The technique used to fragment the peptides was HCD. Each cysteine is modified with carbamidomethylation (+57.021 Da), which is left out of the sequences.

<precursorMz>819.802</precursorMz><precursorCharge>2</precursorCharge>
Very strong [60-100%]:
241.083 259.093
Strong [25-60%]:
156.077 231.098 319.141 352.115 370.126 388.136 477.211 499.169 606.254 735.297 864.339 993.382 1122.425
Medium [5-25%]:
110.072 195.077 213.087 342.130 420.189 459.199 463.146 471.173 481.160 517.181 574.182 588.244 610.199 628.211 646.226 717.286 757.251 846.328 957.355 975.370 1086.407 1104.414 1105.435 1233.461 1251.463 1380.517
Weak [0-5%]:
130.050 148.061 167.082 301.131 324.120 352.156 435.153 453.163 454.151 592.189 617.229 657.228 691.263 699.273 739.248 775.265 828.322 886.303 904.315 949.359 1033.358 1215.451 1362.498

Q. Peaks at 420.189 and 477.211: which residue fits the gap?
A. The gap comes to 57.022. The residue that fits is glycine (G), residue mass 57.021.

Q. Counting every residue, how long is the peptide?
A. The peptide is 13 residues long.

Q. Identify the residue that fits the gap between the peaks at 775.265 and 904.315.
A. The step is 129.050; glutamate (E) has residue mass 129.043 and matches it.

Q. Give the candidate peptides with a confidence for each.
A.
#1 EEEEEEEEEGTYH 99%

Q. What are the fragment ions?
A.
156.077: y1
319.141: y2
420.189: y3
477.211: y4
606.254: y5
735.297: y6
864.339: y7
993.382: y8
1122.425: y9
1251.463: y10
1380.517: y11
259.093: b2
388.136: b3
517.181: b4
646.226: b5
775.265: b6
904.315: b7
1033.358: b8
301.131: y2-H2O
459.199: y4-H2O
588.244: y5-H2O
717.286: y6-H2O
846.328: y7-H2O
975.370: y8-H2O
1104.414: y9-H2O
1233.461: y10-H2O
617.229: y10-H2O++
1362.498: y11-H2O
241.083: b2-H2O
370.126: b3-H2O
499.169: b4-H2O
628.211: b5-H2O
757.251: b6-H2O
886.303: b7-H2O
231.098: a2
110.072: imm. H

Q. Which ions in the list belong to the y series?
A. y1, y2, y3, y4, y5, y6, y7, y8, y9, y10 and y11.

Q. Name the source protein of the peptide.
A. Zinc finger protein 428 (ZNF428, Q96B54), residues 150 to 162.